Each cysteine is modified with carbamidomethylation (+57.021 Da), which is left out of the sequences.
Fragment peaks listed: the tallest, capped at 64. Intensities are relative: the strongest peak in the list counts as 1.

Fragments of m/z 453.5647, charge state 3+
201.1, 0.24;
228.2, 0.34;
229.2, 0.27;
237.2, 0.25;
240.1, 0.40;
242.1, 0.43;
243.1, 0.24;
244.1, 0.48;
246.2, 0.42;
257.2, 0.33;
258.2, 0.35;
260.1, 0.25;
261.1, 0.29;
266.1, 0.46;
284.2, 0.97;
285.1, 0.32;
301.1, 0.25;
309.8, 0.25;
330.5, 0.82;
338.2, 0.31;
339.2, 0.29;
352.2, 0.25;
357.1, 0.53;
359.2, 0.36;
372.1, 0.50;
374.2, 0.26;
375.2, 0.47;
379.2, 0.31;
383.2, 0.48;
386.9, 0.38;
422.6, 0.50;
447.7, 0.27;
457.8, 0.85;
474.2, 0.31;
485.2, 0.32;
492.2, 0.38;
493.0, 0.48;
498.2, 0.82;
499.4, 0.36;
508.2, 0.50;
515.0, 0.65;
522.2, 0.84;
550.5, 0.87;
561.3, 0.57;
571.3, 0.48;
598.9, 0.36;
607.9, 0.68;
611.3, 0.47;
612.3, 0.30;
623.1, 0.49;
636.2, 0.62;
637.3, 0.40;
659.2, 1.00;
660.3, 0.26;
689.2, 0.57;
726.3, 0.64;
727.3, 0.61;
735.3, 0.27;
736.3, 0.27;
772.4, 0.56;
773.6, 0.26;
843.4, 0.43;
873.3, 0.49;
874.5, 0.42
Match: GSDANAALHYLAR
How sure: confident
Error: -1.2 ppm
Explained intensity: 29%
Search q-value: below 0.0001
Source protein: Replication-associated recombination protein A (rarA, O34528)
Protein positions: 252-264
Taxon: Bacillus subtilis
Identified fragments: 659.2 y5+, 550.5 y10++, 457.8 y8++, 522.2 y4+, 607.9 y11++, 515.0 y9++, 772.4 y6+, 422.6 y7++, 843.4 y7+, 246.2 y2+, 386.9 y6++, 359.2 y3+, 447.7 precursor-H2O+++, 660.3 y5+ 13C, 260.1 b3+

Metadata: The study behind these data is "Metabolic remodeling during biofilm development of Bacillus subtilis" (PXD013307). The sample is from Bacillus subtilis subsp. subtilis NCIB 3610 = ATCC 6051 = DSM 10. The sample: strain: NCIB 3610; material: pellicle biofilm cells; time: 32 h. The digesting enzyme was trypsin. Ions fragmented via HCD. Fragments were measured at unit resolution, so match them within 0.5 m/z.